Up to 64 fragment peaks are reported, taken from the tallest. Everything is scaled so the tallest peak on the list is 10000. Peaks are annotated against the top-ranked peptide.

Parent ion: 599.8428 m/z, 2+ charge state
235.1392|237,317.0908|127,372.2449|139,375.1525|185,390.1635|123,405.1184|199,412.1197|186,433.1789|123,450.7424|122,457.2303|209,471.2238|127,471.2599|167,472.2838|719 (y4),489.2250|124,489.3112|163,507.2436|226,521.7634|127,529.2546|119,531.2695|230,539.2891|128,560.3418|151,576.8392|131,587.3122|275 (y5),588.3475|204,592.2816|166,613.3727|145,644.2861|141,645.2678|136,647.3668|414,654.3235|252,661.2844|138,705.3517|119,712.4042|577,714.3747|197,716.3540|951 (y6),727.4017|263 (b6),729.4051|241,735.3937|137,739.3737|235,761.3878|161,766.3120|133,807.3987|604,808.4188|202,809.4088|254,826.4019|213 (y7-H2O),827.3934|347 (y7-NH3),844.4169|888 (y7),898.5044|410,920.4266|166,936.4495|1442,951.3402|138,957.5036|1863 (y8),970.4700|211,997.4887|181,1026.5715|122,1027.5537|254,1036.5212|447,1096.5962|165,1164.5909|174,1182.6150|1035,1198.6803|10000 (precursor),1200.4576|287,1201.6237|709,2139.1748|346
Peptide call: KLLQEDTPVR [very high, 99%]
Modified residues: none; Matched intensity: 53%; Cleavages seen: 5 of 9; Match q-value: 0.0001; Protein's organism: Homo sapiens

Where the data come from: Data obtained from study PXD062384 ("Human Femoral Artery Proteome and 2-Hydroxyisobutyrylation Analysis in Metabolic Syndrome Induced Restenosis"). Taxonomy: Homo sapiens. Digested with trypsin. The instrument in this experiment was timsTOF Pro. Charge deconvolution was applied to those fragments whose charge was readable.